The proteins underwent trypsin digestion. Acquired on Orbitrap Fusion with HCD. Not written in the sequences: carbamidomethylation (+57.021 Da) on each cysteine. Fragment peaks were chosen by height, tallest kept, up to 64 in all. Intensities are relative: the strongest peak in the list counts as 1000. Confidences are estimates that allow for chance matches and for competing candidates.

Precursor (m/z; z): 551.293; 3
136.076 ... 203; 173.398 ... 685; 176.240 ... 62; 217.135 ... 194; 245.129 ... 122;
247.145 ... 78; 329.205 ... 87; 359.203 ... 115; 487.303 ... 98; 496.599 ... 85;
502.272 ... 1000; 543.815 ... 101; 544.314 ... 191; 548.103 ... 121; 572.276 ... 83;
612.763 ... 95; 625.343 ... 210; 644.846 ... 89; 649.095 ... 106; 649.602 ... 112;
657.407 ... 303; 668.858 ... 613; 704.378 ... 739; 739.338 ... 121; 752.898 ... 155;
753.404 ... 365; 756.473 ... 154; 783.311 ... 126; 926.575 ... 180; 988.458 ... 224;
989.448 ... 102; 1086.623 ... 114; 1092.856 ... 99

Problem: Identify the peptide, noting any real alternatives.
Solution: FPASYCGLVGLKPSR 0.99

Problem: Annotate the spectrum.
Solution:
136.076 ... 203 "imm(Y)"; 173.398 ... 685 "?"; 176.240 ... 62 "?"; 217.135 ... 194 "a(2)"; 245.129 ... 122 "b(2)";
247.145 ... 78 "?"; 329.205 ... 87 "y(6)^2"; 359.203 ... 115 "y(3)"; 487.303 ... 98 "y(4)"; 496.599 ... 85 "?";
502.272 ... 1000 "y(14)^3"; 543.815 ... 101 "y(10)^2"; 544.314 ... 191 "?"; 548.103 ... 121 "?"; 572.276 ... 83 "?";
612.763 ... 95 "?"; 625.343 ... 210 "y(11)^2"; 644.846 ... 89 "?"; 649.095 ... 106 "?"; 649.602 ... 112 "?";
657.407 ... 303 "y(6)"; 668.858 ... 613 "y(12)^2"; 704.378 ... 739 "y(13)^2"; 739.338 ... 121 "?"; 752.898 ... 155 "y(14)^2";
753.404 ... 365 "?"; 756.473 ... 154 "y(7)"; 783.311 ... 126 "b(7)"; 926.575 ... 180 "y(9)"; 988.458 ... 224 "?";
989.448 ... 102 "?"; 1086.623 ... 114 "y(10)"; 1092.856 ... 99 "?"